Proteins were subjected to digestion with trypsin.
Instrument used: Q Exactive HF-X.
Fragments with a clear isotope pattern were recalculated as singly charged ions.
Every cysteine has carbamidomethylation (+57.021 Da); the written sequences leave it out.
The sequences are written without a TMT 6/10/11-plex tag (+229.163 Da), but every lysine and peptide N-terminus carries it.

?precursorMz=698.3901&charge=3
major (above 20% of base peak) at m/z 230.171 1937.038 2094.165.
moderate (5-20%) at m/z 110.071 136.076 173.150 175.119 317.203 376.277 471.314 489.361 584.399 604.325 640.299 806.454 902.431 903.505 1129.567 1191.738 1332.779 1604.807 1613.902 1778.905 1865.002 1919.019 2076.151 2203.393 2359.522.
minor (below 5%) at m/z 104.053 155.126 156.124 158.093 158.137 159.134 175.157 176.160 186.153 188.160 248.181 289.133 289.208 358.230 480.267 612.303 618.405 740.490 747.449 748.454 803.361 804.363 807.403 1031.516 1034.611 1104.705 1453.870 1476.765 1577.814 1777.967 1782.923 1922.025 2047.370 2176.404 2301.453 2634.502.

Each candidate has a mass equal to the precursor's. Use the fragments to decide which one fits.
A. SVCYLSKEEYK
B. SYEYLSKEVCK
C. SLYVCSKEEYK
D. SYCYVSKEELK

Option D: SYCYVSKEELK.

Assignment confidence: high, 99%
Peaks accounted for: {"y1": 376.277, "y2": 489.361, "y3": 618.405, "y4": 747.449, "y5": 1104.705, "y6": 1191.738, "y8": 1453.870, "y9": 1613.902, "b1": 317.203, "b2": 480.267, "b3": 640.299, "b4": 803.361, "b5": 902.431, "b9": 1604.807, "a1": 289.208, "a3": 612.303, "imm. Y": 136.076, "whole tag": 230.171, "b4 M+1": 804.363}